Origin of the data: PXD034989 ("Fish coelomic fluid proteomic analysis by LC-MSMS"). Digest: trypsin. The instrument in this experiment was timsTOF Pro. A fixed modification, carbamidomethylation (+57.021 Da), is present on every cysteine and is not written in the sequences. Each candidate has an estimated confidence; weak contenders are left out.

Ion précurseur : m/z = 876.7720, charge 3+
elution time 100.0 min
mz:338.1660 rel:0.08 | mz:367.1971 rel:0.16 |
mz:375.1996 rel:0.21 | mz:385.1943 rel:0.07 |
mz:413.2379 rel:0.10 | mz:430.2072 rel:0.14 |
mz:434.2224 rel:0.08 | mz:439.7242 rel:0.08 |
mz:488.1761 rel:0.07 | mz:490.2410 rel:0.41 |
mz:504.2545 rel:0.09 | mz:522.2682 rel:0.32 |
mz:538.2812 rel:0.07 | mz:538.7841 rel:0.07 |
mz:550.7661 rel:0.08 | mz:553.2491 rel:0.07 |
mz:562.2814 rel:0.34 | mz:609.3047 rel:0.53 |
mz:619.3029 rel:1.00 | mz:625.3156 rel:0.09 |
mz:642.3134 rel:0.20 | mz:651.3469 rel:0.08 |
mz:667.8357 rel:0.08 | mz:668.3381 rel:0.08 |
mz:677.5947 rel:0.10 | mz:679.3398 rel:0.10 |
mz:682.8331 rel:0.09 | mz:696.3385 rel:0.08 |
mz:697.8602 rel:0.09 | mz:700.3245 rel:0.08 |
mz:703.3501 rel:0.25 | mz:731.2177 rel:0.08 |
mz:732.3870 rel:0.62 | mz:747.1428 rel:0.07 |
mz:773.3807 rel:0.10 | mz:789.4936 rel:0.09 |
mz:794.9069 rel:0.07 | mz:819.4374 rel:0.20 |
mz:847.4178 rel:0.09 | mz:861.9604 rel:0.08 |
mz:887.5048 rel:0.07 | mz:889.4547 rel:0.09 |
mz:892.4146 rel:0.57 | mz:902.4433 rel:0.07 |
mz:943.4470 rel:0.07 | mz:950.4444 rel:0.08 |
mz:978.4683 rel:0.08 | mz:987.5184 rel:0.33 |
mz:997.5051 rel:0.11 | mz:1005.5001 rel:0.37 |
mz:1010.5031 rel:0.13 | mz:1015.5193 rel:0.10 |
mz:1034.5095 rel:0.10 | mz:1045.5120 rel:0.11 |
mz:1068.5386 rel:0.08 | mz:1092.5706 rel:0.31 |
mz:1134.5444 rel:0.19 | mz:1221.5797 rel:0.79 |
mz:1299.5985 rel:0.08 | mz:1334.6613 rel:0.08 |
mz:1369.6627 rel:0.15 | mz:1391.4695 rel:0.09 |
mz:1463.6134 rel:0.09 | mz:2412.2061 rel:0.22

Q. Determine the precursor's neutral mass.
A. 2627.294 Da, calculated as (m/z − 1.00728) × 3.

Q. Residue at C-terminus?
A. That is lysine (K).

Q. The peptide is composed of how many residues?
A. Residues: 25.

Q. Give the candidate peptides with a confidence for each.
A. NIFFSPLSVSMALSELCLGAGGETK
Assignment confidence: 0.99

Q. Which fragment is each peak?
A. y7 (619.3029) | y12 (1221.5797) | y8 (732.3870) | y9 (892.4146) | b5 (609.3047) | y10 (1005.5001) | y6 (562.2814) | b9-H2O (987.5184) | b4 (522.2682) | b10 (1092.5706) | y14^2 (703.3501) | b3 (375.1996) | b7 (819.4374) | y11 (1134.5444) | y20^2 (1010.5031) | y21-NH3^2 (1045.5120) | b8-NH3 (889.4547) | b4-H2O (504.2545) | y13^2 isotope (668.3381) | y13^2 (667.8357) | y4 (434.2224) | y13 (1334.6613)

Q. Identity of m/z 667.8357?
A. The peak at m/z 667.8357 comes from y13^2, that is, the last 13 residues (LSELCLGAGGETK), charge 2+.

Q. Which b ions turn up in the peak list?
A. b3, b4, b5, b7 and b10.

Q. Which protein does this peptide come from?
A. Thyroxine-binding globulin (LOC109063184, A0A8C1XCG6, Cyprinus carpio), residues 60 to 84.

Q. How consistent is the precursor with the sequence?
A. -1.3 ppm, based on a calculated m/z of 876.7731.